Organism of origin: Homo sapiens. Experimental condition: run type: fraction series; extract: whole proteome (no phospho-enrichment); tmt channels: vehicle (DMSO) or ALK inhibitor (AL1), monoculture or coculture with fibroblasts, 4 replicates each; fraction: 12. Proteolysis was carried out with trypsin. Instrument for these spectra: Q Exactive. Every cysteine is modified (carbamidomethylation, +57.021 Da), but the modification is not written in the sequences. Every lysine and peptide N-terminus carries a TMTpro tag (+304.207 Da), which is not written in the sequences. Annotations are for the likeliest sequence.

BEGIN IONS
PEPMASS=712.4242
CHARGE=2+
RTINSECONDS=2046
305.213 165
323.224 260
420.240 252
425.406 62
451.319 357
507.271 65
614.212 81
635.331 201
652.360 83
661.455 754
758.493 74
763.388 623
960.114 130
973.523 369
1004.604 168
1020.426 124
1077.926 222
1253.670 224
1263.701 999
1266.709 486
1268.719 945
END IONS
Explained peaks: 305.213 tag ion, 420.240 b1, 451.319 y1, 507.271 b2, 635.331 b3, 661.455 y3, 763.388 b4, 973.523 b6, 1004.604 y6
Candidate peptides:
  DSQQPIK: 0.98
Explained intensity: 44%
Protein: pre-mRNA 3' end processing protein WDR33 (WDR33, Q9C0J8)
Position in protein: 265-271
Protein's organism: Homo sapiens
Stretches of unproven order: P5-I6